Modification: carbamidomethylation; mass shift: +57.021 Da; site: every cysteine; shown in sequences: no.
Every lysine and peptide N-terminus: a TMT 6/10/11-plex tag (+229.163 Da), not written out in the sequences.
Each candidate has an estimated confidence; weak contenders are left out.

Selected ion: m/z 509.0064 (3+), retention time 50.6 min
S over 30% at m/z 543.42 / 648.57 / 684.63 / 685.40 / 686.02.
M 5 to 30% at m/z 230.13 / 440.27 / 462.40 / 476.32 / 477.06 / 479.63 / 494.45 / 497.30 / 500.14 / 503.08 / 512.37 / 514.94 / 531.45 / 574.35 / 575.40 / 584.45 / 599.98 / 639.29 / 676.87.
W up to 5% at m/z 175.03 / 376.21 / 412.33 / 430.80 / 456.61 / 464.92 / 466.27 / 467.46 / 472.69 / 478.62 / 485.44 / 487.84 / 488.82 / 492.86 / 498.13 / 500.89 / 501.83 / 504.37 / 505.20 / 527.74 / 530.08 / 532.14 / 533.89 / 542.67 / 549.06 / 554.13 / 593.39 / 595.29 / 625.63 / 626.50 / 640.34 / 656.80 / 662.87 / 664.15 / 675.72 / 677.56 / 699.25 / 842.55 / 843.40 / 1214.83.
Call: PIGPKPTK
Confidence: 99%
Elemental formula: C63[13C]12H128N13[15N]3O16
Explained intensity: 26%
Bonds covered: 6 of 7
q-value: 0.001
Organism: Homo sapiens
Neutral mass: 1523.997 Da
Order not shown by the fragments: P6-T7
Annotation:
* 376.21 = y1
* 412.33 = a2
* 440.27 = b2
* 466.27 = y4^2
* 476.32 = b5^2
* 497.30 = b3
* 498.13 = b3 M+1
* 503.08 = parent-H2O^3
* 514.94 = y5^2
* 543.42 = y6^2
* 574.35 = y3
* 599.98 = y7^2

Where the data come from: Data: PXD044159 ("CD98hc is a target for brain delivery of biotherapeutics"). Sample: Homo sapiens. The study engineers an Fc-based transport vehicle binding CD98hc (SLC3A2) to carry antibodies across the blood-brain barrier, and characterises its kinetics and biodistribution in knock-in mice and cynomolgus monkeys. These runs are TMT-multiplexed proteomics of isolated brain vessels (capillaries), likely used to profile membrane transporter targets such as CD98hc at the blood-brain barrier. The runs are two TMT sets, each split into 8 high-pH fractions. Enzyme used for proteolysis: trypsin. Instrument used: Orbitrap Fusion. Fragmentation used: CID. The fragment scans are low resolution (about ±0.5 m/z).